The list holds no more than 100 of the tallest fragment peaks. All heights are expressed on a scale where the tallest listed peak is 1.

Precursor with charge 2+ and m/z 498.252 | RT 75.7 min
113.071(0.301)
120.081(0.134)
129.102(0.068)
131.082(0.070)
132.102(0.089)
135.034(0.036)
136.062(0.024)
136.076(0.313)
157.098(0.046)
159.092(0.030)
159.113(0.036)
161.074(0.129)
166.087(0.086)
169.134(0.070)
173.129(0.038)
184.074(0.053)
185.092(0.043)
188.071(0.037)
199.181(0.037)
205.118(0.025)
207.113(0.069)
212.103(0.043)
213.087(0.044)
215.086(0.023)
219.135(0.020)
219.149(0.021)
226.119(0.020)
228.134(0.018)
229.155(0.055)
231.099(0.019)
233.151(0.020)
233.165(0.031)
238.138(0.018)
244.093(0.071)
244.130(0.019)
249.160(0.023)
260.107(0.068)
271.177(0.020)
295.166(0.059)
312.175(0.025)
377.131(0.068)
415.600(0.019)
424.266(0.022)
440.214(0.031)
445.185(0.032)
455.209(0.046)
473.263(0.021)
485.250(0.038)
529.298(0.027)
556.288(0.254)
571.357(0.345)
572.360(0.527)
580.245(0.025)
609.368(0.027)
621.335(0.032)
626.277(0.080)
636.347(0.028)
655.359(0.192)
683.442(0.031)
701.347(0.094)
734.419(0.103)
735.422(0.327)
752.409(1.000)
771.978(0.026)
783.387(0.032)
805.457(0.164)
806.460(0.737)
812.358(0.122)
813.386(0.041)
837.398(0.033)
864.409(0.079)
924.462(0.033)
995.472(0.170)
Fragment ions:
166.087: y1
485.250: y3
556.288: y4
655.359: y5
752.409: y6
924.462: y8
244.093: b3
440.214: b5
813.386: b8-NH3
424.266: int. PVAR
120.081: F immonium
136.076: Y immonium
ID: AGDPVARYF
How sure: firm, 99%
Modifications: none
Theoretical neutral mass: 994.4872 Da
Explained intensity: 31%
Observed mass: 994.489 Da

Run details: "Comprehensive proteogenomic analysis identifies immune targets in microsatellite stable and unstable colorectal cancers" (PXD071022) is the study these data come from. The sample material stems from Homo sapiens. Recorded for this sample: material: primary tumor tissue (colon); clinical group: colorectal adenocarcinoma; extract: HLA class I peptides (W6/32 immunoprecipitation). The peptides were analyzed without enzymatic digestion. The instrument in this experiment was Orbitrap Ascend.